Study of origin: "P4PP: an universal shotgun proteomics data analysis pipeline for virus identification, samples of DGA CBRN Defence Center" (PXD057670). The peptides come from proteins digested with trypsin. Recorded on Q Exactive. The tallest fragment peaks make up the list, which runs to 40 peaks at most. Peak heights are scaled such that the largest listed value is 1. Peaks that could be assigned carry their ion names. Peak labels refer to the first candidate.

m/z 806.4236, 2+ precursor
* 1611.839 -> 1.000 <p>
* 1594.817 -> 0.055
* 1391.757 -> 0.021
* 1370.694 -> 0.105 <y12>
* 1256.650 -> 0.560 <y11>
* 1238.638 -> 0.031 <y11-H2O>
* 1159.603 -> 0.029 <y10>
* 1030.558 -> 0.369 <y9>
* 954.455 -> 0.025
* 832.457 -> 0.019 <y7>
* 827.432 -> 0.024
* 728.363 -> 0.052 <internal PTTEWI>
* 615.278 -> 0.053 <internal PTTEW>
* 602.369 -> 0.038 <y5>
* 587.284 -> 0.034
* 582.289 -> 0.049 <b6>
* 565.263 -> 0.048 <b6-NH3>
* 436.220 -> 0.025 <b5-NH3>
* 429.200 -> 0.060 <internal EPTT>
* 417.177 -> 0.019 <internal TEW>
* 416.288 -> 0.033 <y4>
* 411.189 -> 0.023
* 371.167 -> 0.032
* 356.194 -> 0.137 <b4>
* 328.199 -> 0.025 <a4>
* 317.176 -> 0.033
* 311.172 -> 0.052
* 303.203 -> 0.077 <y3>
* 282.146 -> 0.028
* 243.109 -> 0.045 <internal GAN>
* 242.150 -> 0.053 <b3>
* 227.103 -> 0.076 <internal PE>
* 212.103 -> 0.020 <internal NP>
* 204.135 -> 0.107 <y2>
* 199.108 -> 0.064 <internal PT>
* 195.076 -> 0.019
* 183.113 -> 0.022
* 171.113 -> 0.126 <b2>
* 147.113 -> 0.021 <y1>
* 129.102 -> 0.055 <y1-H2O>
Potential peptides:
#1 LGANPEPTTEWIVGK, 99%
PTMs: none
Calculated monoisotopic mass: 1610.8304 Da
Precursor mass error: +1.4 ppm
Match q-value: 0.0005